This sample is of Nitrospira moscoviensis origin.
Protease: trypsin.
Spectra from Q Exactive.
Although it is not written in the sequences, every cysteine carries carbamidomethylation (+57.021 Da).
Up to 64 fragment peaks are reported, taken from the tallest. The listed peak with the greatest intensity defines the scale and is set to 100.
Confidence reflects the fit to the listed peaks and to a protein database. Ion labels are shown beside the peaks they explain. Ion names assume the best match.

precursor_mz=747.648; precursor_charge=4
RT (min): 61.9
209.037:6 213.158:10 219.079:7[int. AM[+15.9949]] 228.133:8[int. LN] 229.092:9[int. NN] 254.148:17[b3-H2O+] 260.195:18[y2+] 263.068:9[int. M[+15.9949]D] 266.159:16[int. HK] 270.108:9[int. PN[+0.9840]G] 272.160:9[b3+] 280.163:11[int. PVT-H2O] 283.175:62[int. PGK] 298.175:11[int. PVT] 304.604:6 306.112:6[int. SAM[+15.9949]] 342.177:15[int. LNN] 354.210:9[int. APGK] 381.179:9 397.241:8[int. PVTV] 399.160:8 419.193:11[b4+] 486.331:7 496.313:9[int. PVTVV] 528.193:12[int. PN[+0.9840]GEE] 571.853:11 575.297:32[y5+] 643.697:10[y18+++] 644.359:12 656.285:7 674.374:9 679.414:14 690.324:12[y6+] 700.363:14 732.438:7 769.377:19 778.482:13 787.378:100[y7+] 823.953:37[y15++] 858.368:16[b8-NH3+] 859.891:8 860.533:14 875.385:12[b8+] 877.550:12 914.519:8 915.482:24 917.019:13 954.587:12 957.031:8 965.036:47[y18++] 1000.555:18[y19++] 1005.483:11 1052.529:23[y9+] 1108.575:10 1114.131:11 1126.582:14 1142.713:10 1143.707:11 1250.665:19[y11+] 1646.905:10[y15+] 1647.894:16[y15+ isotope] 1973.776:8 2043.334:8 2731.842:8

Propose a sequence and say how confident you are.
- LSAM[+15.9949]DLNNLAPGKPVTVVVHKPN[+0.9840]GEEIK (0.99)

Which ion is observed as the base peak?
That peak, m/z 787.378, is y7+: the last 7 residues (PNGEEIK), charge 1+.